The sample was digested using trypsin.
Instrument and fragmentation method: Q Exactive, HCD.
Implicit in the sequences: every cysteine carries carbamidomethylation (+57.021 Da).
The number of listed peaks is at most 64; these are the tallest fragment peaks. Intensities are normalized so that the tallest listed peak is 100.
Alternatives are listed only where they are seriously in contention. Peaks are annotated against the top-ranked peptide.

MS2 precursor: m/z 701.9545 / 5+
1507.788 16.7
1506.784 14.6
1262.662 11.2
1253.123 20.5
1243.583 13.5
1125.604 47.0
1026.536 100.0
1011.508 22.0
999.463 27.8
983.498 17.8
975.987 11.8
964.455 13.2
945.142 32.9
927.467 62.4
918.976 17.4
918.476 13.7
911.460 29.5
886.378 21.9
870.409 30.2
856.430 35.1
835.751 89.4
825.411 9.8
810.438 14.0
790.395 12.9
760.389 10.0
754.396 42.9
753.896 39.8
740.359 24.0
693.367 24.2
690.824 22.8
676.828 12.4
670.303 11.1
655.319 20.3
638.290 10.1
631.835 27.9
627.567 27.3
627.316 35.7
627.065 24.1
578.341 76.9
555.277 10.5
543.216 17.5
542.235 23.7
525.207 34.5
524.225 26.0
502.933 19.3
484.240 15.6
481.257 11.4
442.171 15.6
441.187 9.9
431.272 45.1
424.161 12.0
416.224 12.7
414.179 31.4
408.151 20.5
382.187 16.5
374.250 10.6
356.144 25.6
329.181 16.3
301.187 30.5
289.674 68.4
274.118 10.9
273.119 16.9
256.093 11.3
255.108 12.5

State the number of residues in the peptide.
Residue count: 32.

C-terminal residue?
Arginine, symbol R.

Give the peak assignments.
{"255.108": "b3-H2O", "256.093": "b3-NH3", "273.119": "b3", "274.118": "internal-SW", "289.674": "y5++", "329.181": "internal-EKA", "356.144": "internal-PEE", "374.250": "y3", "382.187": "internal-PFH", "431.272": "y4", "441.187": "b4-H2O", "442.171": "b4-NH3", "481.257": "internal-PFHV", "484.240": "internal-PEEK", "502.933": "y13+++", "542.235": "b5-H2O", "543.216": "b5-NH3", "555.277": "internal-PEEKA", "578.341": "y5", "631.835": "y11++", "655.319": "b6-H2O", "670.303": "internal-PEEKAD", "693.367": "y6", "753.896": "y13++", "754.396": "y13++ 13C", "760.389": "y20+++", "810.438": "y14++", "835.751": "y22+++", "856.430": "y7", "870.409": "b9-H2O", "911.460": "y25+++", "918.476": "y16++", "918.976": "y16++ 13C", "927.467": "y8", "945.142": "y26+++", "975.987": "y17++", "983.498": "b10-H2O", "1011.508": "y18++", "1026.536": "y9", "1125.604": "y10", "1253.123": "y22++", "1262.662": "y11", "1506.784": "y13", "1507.788": "y13 13C"}

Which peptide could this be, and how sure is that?
QGSWTLTGGLPEEKADSELPFHVVAYDFGAKR
Certainty: confident, 99%
Alternatives: n/a